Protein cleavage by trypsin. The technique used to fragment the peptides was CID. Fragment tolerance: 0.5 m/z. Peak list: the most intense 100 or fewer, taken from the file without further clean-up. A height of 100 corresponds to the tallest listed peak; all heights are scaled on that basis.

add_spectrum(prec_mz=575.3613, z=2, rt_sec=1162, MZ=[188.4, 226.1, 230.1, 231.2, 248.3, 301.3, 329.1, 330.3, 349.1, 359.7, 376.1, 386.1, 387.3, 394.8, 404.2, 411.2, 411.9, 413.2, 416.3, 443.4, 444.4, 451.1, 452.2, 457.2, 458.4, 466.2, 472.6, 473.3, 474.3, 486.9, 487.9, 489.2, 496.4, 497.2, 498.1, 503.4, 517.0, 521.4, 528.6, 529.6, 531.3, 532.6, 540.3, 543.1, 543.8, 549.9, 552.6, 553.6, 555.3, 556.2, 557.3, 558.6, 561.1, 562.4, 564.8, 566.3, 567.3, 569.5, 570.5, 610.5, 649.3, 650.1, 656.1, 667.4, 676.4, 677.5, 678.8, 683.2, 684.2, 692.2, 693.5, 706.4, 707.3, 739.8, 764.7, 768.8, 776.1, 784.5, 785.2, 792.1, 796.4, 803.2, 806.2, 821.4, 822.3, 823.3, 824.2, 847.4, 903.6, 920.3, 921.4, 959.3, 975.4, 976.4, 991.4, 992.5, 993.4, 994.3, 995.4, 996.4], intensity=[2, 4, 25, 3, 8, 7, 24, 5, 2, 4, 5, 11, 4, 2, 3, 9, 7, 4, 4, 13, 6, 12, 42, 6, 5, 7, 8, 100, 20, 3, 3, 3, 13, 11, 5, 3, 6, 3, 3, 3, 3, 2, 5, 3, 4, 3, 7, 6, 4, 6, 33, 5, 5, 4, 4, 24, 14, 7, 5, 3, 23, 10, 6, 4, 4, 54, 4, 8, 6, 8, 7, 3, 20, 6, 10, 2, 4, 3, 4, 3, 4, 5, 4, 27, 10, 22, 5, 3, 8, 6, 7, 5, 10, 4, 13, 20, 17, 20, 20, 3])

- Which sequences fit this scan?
  [TMT6plex]-VGGPHPK[TMT6plex]
Assignment confidence: highly likely

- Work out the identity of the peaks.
  329.1 is b1+, 376.1 is y1+, 386.1 is b2+, 387.3 is b2+ M+1, 411.2 is y6++, 443.4 is b3+, 473.3 is y2+, 474.3 is y2+ M+1, 540.3 is b4+, 566.3 is p-H2O++, 649.3 is a5+, 677.5 is b5+, 707.3 is y4+, 821.4 is y6+, 822.3 is y6+ M+1

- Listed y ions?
  y1, y2, y4 and y6.